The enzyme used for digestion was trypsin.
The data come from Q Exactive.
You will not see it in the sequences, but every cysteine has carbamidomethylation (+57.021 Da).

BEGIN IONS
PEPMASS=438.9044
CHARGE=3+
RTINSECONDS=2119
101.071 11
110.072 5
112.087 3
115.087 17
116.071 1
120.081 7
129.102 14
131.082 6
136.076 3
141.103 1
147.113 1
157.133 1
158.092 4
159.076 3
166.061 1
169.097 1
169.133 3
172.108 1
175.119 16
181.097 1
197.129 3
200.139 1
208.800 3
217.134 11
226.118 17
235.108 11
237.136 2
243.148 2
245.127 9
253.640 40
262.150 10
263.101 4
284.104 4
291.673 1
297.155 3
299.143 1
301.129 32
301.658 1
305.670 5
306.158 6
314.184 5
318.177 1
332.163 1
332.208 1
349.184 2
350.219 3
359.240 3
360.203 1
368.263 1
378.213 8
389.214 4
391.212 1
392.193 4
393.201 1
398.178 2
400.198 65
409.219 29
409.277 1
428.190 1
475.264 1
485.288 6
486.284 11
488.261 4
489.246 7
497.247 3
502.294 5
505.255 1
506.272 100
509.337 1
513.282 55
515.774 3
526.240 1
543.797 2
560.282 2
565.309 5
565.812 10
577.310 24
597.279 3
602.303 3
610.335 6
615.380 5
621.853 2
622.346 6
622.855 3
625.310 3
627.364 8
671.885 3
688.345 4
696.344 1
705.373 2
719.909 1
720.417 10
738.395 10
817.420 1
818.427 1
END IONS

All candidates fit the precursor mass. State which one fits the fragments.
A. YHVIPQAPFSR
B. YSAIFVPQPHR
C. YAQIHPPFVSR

Result: A, YHVIPQAPFSR. Matches among the b and y ions: 13 for A, 1 for B and 3 for C.

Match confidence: 0.99
Identified fragments: 175.12 y1 | 262.15 y2 | 409.22 y3 | 506.27 y4 | 253.64 y4 2+ | 577.31 y5 | 705.37 y6 | 301.13 b2 | 400.20 b3 | 513.28 b4 | 610.34 b5 | 305.67 b5 2+ | 738.40 b6 | 158.09 y1-NH3 | 245.13 y2-NH3 | 391.21 y3-H2O | 392.19 y3-NH3 | 488.26 y4-H2O | 489.25 y4-NH3 | 560.28 y5-NH3 | 688.35 y6-NH3 | 393.20 y7-NH3 2+ | 485.29 a4 | 141.10 internal AP-CO | 169.10 internal AP | 226.12 internal PQ | 235.11 internal FS | 237.14 internal HV | 297.16 internal PQA | 332.16 internal PFS | 350.22 internal HVI | 101.07 imm Q | 110.07 imm H | 112.09 imm R-NH3 | 120.08 imm F | 136.08 imm Y